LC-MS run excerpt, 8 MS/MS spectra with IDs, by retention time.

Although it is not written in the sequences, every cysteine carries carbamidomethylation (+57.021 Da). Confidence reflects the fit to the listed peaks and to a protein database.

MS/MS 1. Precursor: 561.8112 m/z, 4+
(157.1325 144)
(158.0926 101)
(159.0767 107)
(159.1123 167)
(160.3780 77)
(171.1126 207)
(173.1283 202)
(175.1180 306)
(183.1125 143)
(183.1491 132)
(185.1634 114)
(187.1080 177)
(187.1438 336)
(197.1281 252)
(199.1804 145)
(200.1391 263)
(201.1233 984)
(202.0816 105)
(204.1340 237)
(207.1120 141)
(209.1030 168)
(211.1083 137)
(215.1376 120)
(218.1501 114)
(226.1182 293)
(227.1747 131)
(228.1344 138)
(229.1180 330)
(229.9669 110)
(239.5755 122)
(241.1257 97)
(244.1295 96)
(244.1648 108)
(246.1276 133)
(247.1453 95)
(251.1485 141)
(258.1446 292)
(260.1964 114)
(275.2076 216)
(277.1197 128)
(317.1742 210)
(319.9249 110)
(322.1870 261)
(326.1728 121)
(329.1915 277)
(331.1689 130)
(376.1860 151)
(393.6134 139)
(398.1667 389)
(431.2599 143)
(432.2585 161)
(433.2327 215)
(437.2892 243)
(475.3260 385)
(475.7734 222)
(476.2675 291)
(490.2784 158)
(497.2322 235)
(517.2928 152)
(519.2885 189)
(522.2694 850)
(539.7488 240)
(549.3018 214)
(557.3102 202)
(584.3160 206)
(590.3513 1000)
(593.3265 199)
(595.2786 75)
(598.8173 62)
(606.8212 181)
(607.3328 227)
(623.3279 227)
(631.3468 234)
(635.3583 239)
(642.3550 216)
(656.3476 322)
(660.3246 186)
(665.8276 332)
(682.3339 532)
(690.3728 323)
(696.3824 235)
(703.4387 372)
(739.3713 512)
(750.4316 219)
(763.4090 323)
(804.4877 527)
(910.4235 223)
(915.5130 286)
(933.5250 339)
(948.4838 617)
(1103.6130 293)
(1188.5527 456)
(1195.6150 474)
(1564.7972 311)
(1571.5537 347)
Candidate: DLSKHVANLYAVETIDSLKK 99%
Annotation:
  159.1123 y4+++
  201.1233 a2+
  211.1083 b2-H2O+
  229.1180 b2+
  275.2076 y2+
  433.2327 b8++
  475.3260 y4+
  557.3102 parent-H2O++++
  590.3513 y5+
  606.8212 b11++
  656.3476 b12++
  703.4387 y6+
  804.4877 y7+
  915.5130 y8-H2O+
  933.5250 y8+
  1103.6130 y10+
  1195.6150 b11-NH3+

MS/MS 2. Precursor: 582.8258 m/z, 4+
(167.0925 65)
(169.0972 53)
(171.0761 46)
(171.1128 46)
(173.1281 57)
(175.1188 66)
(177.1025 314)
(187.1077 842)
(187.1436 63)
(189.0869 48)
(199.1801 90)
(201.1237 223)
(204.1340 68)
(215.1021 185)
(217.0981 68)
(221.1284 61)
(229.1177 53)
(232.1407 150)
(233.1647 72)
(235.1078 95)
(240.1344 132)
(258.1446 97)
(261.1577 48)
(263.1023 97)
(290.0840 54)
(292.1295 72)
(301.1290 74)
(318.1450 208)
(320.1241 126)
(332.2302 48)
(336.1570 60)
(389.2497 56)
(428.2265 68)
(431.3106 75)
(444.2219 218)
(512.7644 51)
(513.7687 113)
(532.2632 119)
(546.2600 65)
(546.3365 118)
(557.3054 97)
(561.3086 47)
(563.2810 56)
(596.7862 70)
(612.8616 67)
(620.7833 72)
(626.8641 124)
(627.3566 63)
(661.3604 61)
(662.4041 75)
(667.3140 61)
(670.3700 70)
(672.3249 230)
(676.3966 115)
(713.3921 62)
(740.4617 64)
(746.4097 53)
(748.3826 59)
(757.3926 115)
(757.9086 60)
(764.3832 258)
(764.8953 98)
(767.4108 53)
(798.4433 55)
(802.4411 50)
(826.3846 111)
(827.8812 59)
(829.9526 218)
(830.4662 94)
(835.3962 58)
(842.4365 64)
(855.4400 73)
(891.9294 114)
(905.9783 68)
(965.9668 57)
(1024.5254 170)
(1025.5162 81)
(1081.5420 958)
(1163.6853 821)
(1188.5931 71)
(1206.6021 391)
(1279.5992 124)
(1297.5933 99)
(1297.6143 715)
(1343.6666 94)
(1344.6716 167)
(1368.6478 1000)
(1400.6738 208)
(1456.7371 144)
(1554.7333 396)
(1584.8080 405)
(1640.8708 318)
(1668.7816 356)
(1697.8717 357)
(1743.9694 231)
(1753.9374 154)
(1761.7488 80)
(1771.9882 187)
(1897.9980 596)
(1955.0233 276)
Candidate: RIQTVDRNIGVVYSGLLPDGR 90%
Annotation:
  175.1188 y1+
  232.1407 y2+
  444.2219 y4+
  557.3054 y5+
  626.8641 b11++
  676.3966 b12++
  713.3921 b6+
  829.9526 b15++
  1640.8708 b15-H2O+
  1771.9882 b16+

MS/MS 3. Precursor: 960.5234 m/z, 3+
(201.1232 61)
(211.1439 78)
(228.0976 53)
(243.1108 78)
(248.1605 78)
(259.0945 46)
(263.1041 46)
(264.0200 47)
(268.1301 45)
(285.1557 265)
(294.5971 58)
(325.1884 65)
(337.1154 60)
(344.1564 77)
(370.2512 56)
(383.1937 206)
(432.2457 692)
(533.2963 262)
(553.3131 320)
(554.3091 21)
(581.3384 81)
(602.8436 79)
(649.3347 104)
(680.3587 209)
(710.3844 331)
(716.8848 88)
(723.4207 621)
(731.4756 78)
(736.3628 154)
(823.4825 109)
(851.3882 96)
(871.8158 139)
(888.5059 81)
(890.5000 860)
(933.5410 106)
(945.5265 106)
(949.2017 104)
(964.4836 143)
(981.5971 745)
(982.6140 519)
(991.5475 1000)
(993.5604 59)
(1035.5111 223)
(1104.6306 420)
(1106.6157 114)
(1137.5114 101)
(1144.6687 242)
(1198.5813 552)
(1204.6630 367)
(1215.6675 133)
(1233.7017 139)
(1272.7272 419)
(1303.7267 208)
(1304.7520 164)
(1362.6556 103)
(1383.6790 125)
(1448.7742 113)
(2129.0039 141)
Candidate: SKTVHGIPIGDVVESQQITPIFTPSTK 99%
Annotation:
  201.1232 internal-TV
  211.1439 internal-IP
  248.1605 y2+
  344.1564 internal-SQQ
  383.1937 internal-PIGD
  432.2457 y4+
  533.2963 y5+
  553.3131 b5+
  602.8436 b12++
  680.3587 y6+
  716.8848 b14++
  723.4207 b7+
  890.5000 y8+
  933.5410 b9+
  991.5475 y9+
  1104.6306 y10+
  1204.6630 b12+
  1215.6675 y11-NH3+
  1303.7267 b13+

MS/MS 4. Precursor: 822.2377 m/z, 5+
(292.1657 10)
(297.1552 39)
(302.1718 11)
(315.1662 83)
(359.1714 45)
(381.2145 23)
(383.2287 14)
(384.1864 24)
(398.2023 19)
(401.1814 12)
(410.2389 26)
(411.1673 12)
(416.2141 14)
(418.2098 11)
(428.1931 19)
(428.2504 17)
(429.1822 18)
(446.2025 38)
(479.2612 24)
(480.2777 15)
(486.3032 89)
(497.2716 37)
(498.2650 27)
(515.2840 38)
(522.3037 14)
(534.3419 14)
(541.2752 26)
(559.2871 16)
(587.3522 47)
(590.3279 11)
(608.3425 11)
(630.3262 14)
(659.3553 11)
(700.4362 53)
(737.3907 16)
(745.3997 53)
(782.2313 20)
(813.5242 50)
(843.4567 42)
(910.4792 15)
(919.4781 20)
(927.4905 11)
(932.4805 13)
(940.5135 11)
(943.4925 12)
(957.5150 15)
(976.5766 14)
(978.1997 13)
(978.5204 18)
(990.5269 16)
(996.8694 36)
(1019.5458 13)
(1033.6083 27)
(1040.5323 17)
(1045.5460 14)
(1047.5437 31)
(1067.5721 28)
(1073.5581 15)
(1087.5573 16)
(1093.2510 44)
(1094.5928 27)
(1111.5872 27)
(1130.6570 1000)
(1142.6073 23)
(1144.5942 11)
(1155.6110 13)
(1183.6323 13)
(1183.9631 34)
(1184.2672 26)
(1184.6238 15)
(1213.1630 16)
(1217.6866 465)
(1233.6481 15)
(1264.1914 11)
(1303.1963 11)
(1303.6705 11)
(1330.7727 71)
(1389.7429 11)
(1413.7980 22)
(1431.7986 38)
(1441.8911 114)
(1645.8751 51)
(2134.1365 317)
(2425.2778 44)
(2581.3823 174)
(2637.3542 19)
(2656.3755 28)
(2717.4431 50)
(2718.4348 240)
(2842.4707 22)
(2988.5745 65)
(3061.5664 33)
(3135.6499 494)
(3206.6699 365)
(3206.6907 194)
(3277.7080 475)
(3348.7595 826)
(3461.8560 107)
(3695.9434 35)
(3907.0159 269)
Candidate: ISPNFSIAAAFGNVHGVYKPGNVQLRPEILGDHQVYAK 85%
Annotation:
  292.1657 internal-YK
  359.1714 internal-PNF
  381.2145 y3+
  418.2098 internal-FGNV
  446.2025 internal-SPNF
  480.2777 y4+
  541.2752 b5-H2O+
  559.2871 b5+
  608.3425 y5+
  630.3262 internal-PNFSIA
  745.3997 y6+
  978.5204 b19-H2O++
  990.5269 y17++
  996.8694 y27+++
  1067.5721 y19++
  1093.2510 y30+++
  1183.6323 y33+++
  1183.9631 y33+++ M+1
  1213.1630 y21++
  1389.7429 b14+
  2134.1365 y19+
  2425.2778 y21+
  2581.3823 y23+
  2718.4348 y24+
  2988.5745 y27+
  3135.6499 y28+
  3206.6907 y29+
  3277.7080 y30+
  3348.7595 y31+
  3461.8560 y32+
  3695.9434 y34+
  3907.0159 y36+
Further peaks fit a co-eluting peptide: VNTLSPGYILTPLTR, charge 2, m/z 822.97; its peaks: b3+ 315.1662, b4+ 428.2504, y4+ 486.3032, b5+ 515.2840, y5+ 587.3522, y6+ 700.4362, y7+ 813.5242, y8+ 976.5766, y9+ 1033.6083, y10+ 1130.6570, y11+ 1217.6866, y12+ 1330.7727

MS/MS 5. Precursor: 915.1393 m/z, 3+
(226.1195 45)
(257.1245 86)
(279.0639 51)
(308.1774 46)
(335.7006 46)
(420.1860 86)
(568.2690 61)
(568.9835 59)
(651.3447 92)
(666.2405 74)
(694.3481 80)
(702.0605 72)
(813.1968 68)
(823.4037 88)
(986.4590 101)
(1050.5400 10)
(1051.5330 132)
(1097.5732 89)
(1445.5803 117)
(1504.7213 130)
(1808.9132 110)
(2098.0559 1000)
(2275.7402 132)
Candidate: GAQYILPPNSVVYFGSVGKDIYAER 90%
Annotation:
  257.1245 b3+
  420.1860 b4+
  651.3447 y5+
  1050.5400 y9+
  1097.5732 y20-NH3++
  1504.7213 y13+
  2098.0559 y19+

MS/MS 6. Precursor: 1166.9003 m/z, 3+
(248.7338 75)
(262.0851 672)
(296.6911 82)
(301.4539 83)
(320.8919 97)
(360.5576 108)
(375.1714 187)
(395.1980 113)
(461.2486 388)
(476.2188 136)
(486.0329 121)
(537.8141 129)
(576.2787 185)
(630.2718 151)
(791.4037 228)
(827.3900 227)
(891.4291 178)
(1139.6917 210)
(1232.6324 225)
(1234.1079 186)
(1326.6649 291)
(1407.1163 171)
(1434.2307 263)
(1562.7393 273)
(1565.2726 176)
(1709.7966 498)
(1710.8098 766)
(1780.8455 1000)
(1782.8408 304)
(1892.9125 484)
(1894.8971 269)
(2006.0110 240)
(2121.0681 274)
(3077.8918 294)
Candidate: NM(ox)ITGTSQADCAILIIAGGTGEFEAGISKDGQTR 90%
Annotation:
  262.0851 b2+
  375.1714 b3+
  461.2486 y4+
  476.2188 b4+
  576.2787 y5+
  791.4037 y7+
  1232.6324 y24++
  1709.7966 y17+
  1710.8098 y17+ M+1
  1780.8455 y18+

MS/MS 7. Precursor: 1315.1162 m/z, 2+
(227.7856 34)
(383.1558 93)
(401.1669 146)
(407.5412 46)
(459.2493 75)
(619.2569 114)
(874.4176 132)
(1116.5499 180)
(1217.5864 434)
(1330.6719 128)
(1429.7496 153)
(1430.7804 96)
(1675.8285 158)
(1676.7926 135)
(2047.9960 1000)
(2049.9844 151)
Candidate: TDTTYPAGFMDVITLEATNEHFR 90%
Annotation:
  401.1669 b4-H2O+
  459.2493 y3+
  619.2569 internal-PAGFMD
  874.4176 y7+
  1116.5499 y9+
  1217.5864 y10+
  1330.6719 y11+
  1429.7496 y12+
  1675.8285 y14+
  2047.9960 y18+

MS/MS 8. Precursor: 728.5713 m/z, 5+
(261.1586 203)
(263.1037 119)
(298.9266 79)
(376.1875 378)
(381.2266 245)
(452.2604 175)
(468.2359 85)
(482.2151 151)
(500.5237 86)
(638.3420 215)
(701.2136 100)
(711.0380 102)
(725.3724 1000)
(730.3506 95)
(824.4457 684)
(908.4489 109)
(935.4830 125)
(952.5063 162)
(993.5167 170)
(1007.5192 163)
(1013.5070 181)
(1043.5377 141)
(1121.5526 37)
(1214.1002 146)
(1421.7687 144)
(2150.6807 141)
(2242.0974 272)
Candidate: IFDLDGTDNYKLITTLTGHEGPVWQVSWAHPK 90%
Annotation:
  261.1586 b2+
  263.1037 internal-FD
  376.1875 b3+
  381.2266 y3+
  452.2604 y4+
  468.2359 y8-NH3++
  482.2151 internal-SWAH
  638.3420 y5+
  711.0380 y19+++
  725.3724 y6+
  824.4457 y7+
  908.4489 y16++
  935.4830 y8-NH3+
  952.5063 y8+
  993.5167 y26+++
  1121.5526 y9-NH3+

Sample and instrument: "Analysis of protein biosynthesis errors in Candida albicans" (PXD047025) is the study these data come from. The sample is from Candida albicans. The sample: strain: T0; genotype: wild type; material: cells; medium: YPD; time: exponential phase (OD 1.0-1.5). Proteolytic enzyme: trypsin. Instrument | Q Exactive.